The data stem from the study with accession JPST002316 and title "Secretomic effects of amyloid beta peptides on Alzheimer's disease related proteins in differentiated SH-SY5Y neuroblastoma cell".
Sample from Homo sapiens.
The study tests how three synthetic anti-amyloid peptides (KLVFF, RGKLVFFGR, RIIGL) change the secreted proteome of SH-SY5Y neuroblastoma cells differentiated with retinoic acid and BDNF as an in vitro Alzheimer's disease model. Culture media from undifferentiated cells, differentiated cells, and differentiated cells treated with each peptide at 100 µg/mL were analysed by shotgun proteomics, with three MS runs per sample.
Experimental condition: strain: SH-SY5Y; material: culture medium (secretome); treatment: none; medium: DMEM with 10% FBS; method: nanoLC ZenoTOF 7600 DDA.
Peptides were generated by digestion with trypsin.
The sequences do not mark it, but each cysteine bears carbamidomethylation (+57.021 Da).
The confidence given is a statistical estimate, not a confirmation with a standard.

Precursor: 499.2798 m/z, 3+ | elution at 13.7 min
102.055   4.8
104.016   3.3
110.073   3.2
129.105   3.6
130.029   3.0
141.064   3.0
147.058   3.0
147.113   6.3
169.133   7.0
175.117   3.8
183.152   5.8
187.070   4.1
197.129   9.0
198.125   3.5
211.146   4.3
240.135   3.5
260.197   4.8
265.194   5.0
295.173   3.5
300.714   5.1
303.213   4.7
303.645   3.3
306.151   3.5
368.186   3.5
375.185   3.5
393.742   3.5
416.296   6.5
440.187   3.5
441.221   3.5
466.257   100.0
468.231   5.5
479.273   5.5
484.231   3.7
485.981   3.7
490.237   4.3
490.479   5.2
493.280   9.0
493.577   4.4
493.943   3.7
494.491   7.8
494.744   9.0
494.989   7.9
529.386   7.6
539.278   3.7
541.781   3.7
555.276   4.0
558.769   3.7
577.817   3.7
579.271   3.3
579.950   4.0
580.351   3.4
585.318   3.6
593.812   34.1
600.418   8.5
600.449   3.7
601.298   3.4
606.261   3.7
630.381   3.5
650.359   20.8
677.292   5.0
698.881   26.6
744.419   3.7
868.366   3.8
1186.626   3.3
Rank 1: VPINDGNGEAILKR
Certainty: firm
PTMs: none | Chemical formula: C64H110N20O21 | Precursor error: +1.4 ppm | Intensity explained: 60% | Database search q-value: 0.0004 | From protein: Complement C3 (C3, Q2UVX4) | Position in protein: 290-303 | Residues the ladder does not order: N4-D5, G6-N7, G8-E9
Fragment matches:
102.055   4.8 <immonium E>
104.016   3.3 <?>
110.073   3.2 <?>
129.105   3.6 <?>
130.029   3.0 <?>
141.064   3.0 <?>
147.058   3.0 <?>
147.113   6.3 <?>
169.133   7.0 <a2>
175.117   3.8 <y1>
183.152   5.8 <?>
187.070   4.1 <?>
197.129   9.0 <b2>
198.125   3.5 <?>
211.146   4.3 <?>
240.135   3.5 <?>
260.197   4.8 <?>
265.194   5.0 <y4(2+)>
295.173   3.5 <?>
300.714   5.1 <y5(2+)>
303.213   4.7 <y2>
303.645   3.3 <?>
306.151   3.5 <?>
368.186   3.5 <?>
375.185   3.5 <?>
393.742   3.5 <y7(2+)>
416.296   6.5 <y3>
440.187   3.5 <?>
441.221   3.5 <?>
466.257   100.0 <y13(3+)>
468.231   5.5 <?>
479.273   5.5 <y9(2+)>
484.231   3.7 <?>
485.981   3.7 <?>
490.237   4.3 <?>
490.479   5.2 <?>
493.280   9.0 <precursor-H2O(3+)>
493.577   4.4 <?>
493.943   3.7 <?>
494.491   7.8 <?>
494.744   9.0 <?>
494.989   7.9 <?>
529.386   7.6 <y4>
539.278   3.7 <b5>
541.781   3.7 <?>
555.276   4.0 <?>
558.769   3.7 <?>
577.817   3.7 <?>
579.271   3.3 <b6-NH3>
579.950   4.0 <?>
580.351   3.4 <?>
585.318   3.6 <?>
593.812   34.1 <y11(2+)>
600.418   8.5 <y5>
600.449   3.7 <?>
601.298   3.4 <?>
606.261   3.7 <?>
630.381   3.5 <?>
650.359   20.8 <y12(2+)>
677.292   5.0 <?>
698.881   26.6 <y13(2+)>
744.419   3.7 <?>
868.366   3.8 <?>
1186.626   3.3 <y11>